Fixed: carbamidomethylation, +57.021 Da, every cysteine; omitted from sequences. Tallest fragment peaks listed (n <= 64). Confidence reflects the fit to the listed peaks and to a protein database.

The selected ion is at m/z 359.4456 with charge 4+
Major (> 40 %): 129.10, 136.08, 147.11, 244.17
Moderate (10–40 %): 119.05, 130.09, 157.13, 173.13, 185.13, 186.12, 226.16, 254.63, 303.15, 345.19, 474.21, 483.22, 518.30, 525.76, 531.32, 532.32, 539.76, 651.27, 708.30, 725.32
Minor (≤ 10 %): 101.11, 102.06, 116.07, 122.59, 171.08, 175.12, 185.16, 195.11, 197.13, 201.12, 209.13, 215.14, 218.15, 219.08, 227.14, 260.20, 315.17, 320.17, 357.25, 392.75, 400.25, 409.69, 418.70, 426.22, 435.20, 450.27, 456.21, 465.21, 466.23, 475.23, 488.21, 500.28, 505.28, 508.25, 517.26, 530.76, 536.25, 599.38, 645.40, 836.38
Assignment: YRDTDGKELLPK (0.99)
PTMs: none; Theoretical neutral mass: 1433.7514 Da; Cleavages seen: 10 of 11; Organism: Mus musculus
Annotated peaks:
  147.11 y1
  244.17 y2
  122.59 y2(2+)
  357.25 y3
  599.38 y5
  392.75 y7(2+)
  450.27 y8(2+)
  320.17 b2
  435.20 b3
  536.25 b4
  651.27 b5
  708.30 b6
  836.38 b7
  418.70 b7(2+)
  483.22 b8(2+)
  539.76 b9(2+)
  129.10 y1-H2O
  130.09 y1-NH3
  226.16 y2-H2O
  227.14 y2-NH3
  303.15 b2-NH3
  409.69 b7-H2O(2+)
  474.21 b8-H2O(2+)
  530.76 b9-H2O(2+)
  508.25 a4
  186.12 int(GK)
  315.17 int(GKE)
  488.21 int(RDTD)
  101.11 immonium K
  102.06 immonium E
  136.08 immonium Y

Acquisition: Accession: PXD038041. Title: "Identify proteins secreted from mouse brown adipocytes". Sample: Mus musculus. Experimental condition: strain: immortalized brown preadipocytes; material: conditioned medium of differentiated brown adipocytes; medium: serum-free medium, 24 h; extract: 3-kDa concentrated secreted proteins, in-gel tryptic digest. The digestion used trypsin. MS/MS acquired on Q Exactive.